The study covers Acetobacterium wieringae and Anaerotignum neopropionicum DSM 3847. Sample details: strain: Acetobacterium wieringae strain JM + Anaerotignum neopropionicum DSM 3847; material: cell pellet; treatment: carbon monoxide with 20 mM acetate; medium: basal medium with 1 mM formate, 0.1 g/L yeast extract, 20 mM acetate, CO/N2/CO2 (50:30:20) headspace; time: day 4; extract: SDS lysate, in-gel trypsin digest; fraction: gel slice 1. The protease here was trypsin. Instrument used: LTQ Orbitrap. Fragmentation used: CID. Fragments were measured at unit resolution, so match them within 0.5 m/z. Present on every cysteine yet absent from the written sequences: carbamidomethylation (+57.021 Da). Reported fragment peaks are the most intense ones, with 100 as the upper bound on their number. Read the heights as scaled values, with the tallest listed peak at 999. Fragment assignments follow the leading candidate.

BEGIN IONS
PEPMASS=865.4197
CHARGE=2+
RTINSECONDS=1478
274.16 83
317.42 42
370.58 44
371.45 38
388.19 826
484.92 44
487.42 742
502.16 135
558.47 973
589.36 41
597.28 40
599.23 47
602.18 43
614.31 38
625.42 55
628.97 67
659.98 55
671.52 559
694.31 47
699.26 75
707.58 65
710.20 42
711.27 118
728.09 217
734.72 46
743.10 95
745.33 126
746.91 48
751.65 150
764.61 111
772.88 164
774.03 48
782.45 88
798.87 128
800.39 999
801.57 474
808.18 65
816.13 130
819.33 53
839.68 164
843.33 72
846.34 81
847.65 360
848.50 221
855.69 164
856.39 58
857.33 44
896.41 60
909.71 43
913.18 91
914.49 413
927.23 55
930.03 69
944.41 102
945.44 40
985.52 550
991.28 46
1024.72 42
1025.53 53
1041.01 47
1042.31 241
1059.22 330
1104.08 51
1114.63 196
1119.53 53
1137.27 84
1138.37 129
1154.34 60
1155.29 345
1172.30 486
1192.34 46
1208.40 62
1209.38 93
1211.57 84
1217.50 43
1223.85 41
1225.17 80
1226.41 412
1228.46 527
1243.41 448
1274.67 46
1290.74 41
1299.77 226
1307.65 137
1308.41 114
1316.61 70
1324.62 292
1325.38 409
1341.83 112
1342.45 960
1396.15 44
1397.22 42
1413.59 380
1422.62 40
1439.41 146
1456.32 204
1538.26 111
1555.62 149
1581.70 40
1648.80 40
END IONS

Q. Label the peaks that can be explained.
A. 274.16 (y2); 388.19 (y3); 487.42 (y4); 558.47 (y5); 671.52 (y6); 800.39 (y7); 914.49 (y8); 985.52 (y9); 1114.63 (y10); 1228.46 (y11); 1299.77 (y12); 1413.59 (y13); 772.88 (y14²⁺); 502.16 (b5); 745.33 (b7); 816.13 (b8); 1059.22 (b10); 1172.30 (b11); 1243.41 (b12); 1342.45 (b13); 1555.62 (b15); 782.45 (y7-H2O); 896.41 (y8-H2O); 1211.57 (y11-NH3); 599.23 (b6-NH3); 728.09 (b7-NH3); 913.18 (b9-NH3); 1042.31 (b10-NH3); 1154.34 (b11-H2O); 1226.41 (b12-NH3); 1324.62 (b13-H2O); 856.39 (precursor-H2O²⁺); 801.57 (y7 iso1)

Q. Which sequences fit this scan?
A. {"NAMNANEANELAVNVR": 0.99}

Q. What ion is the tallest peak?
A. For m/z 800.39, the assignment is y7: the last 7 residues (ELAVNVR), charge 1+.